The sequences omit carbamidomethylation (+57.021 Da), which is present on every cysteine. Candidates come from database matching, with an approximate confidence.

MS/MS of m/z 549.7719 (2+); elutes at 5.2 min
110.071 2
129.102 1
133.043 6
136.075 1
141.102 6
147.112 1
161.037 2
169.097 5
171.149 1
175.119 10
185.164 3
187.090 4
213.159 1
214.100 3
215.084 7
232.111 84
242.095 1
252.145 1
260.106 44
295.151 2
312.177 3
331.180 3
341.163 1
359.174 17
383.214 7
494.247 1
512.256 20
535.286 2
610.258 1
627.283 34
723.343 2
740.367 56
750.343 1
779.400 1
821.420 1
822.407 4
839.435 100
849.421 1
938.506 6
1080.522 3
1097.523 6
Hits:
1. CVVIDEAHR: 0.99
PTMs: only the fixed ones
Error: +0.4 ppm
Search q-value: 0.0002
Observed mass: 1097.529 Da
Identified fragments:
839.44,y7
232.11,a2
740.37,y6
260.11,b2
627.28,y5
512.26,y4
359.17,b3
175.12,y1
383.21,y3
133.04,a1
938.51,y8
822.41,y7-NH3
312.18,y2
331.18,a3
185.16,internal-VI-CO
295.15,y2-NH3
723.34,y6-NH3
110.07,imm. H
242.10,b2-H2O
494.25,y4-H2O
213.16,internal-VI
821.42,y7-H2O
610.26,y5-NH3
341.16,b3-H2O

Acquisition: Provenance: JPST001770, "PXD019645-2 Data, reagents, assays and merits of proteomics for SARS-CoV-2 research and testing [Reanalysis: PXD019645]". Enzyme used for proteolysis: trypsin. Recorded on Orbitrap Fusion Lumos.